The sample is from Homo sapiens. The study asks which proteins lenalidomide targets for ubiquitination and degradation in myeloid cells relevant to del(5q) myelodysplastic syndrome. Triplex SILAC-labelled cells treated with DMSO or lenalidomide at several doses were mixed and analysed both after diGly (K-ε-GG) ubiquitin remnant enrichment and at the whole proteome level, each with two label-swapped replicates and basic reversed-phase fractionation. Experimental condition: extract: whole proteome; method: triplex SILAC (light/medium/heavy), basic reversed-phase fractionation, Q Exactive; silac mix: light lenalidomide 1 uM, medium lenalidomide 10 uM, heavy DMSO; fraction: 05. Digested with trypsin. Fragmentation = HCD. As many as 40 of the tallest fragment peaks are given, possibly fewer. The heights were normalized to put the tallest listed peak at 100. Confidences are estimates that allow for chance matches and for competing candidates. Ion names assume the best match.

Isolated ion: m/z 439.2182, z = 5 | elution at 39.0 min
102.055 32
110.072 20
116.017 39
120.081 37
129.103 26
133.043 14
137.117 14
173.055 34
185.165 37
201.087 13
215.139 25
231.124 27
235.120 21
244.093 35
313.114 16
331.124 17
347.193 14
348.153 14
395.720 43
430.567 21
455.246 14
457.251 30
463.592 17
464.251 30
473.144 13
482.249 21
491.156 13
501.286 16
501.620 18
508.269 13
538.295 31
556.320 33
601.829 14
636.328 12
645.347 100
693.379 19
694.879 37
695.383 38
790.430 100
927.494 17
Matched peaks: 457.251 (y4), 556.320 (y5 +V), 693.379 (y6 +H), 347.193 (y6++), 790.430 (y7 +P), 395.720 (y7++), 927.494 (y8 +H), 464.251 (y8++), 601.829 (y10++ +FK), 645.347 (y11++ +S), 430.567 (y11+++), 694.879 (y12++ +V), 463.592 (y12+++), 501.286 (y13+++ +L), 173.055 (b2 +DG), 244.093 (b3 +A), 331.124 (b4 +S), 491.156 (b5 +C(+57.02)), 313.114 (b4-H2O), 473.144 (b5-H2O), 201.087 (int(AE)), 235.120 (int(HP)), 102.055 (imm E), 110.072 (imm H), 120.081 (imm F), 133.043 (imm C(cam)), 501.620 (y13+++ isotope), 695.383 (y12++ isotope)
Sequence: DGASC(+57.02)AELVSFKHPHVANPR
How sure: 0.99
Mods: carbamidomethylation on C5
Chemical formula: C94H146N30O29S
Theoretical neutral mass: 2191.0593 Da
Explained intensity: 75%
Cleavages seen: 13 of 19
Protein: PCI domain-containing protein 2 (PCID2, Q5JVF3)
Position in protein: 21-40
Protein's organism: Homo sapiens
Observed mass: 2191.055 Da
Order not shown by the fragments: D1-G2, A6-E7, F11-K12, A17-R20